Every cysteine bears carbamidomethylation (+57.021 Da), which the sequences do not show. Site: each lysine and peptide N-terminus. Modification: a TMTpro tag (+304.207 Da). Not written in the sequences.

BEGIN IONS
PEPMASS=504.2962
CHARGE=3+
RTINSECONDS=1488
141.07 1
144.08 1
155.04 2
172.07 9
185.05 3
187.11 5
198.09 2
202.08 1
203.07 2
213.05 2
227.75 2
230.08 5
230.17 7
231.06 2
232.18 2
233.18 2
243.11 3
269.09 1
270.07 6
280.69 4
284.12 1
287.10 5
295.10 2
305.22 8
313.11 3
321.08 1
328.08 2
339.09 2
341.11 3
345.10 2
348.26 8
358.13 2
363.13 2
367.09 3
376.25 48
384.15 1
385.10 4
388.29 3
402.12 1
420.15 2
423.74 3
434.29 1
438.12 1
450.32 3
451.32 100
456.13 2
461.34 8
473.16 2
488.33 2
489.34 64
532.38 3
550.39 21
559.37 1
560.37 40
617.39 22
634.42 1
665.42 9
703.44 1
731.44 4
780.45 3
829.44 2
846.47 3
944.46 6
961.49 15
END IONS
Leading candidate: AIAGNDDVK - 0.99
Formula: C53[13C]14H113N13[15N]4O21 | Error: +1.3 ppm | Intensity explained: 83% | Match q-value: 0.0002 | Species: Homo sapiens | Order not shown by the fragments: none
Fragment ions: 451.32 y1 | 550.39 y2 | 665.42 y3 | 780.45 y4 | 376.25 b1 | 489.34 b2 | 560.37 b3 | 617.39 b4 | 731.44 b5 | 846.47 b6 | 961.49 b7 | 434.29 y1-NH3 | 829.44 b6-NH3 | 944.46 b7-NH3 | 348.26 a1 | 461.34 a2 | 532.38 a3 | 703.44 a5 | 144.08 internal GN-CO | 172.07 internal GN | 202.08 internal ND-CO | 203.07 internal DD-CO | 230.08 internal ND | 231.06 internal DD | 243.11 internal AGN | 287.10 internal GND | 345.10 internal NDD | 358.13 internal AGND | 402.12 internal GNDD | 305.22 intact tag

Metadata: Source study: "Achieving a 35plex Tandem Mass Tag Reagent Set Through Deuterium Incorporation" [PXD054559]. Origin (species): Homo sapiens. Sample details: material: cells. The protease here was trypsin. Fragmentation method: HCD.